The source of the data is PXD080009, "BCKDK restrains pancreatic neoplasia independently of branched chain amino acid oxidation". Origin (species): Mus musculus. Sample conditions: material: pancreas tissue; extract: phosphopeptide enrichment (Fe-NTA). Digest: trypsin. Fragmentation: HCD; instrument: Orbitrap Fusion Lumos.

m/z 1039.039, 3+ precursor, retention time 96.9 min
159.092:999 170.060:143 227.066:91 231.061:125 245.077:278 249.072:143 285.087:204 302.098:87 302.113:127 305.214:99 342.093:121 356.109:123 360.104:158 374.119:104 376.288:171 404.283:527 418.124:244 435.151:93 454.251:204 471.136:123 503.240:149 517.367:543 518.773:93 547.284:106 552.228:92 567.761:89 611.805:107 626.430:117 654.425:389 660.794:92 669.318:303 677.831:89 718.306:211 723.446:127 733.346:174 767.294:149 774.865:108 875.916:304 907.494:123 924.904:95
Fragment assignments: 249.072 = y(2) +DD | 435.151 = y(3) +W | 404.283 = b(1) +(tmtpro)-V | 517.367 = b(2) +I | 654.425 = b(3) +H | 552.228 = b(6)^2 +S(ph)S(ph)D | 767.294 = b(10)^2 | 231.061 = y(2)-18 | 723.446 = b(4)-98 | 503.240 = b(6)-98^2 | 567.761 = b(7)-98^2 | 660.794 = b(9)-98^2 | 718.306 = b(10)-98^2 | 376.288 = a(1) | 626.430 = a(3) | 227.066 = int(DE-18) | 245.077 = int(DE) | 302.098 = int(DEG) | 302.113 = int(WD) | 342.093 = int(EDD-18) | 356.109 = int(EDE-18) | 360.104 = int(EDD) | 374.119 = int(EDE) | 159.092 = immonium W | 305.214 = tag ion
Peptide call: (tmtpro)-VIHS(ph)S(ph)DEGEDQTGEDEEDDEWDD - 90%
PTMs: a TMTpro tag on the N-terminus, phosphorylation on S4 and phosphorylation on S5; Formula: C113[13C]7H174N28[15N]2O63P2; Intensity explained: 68%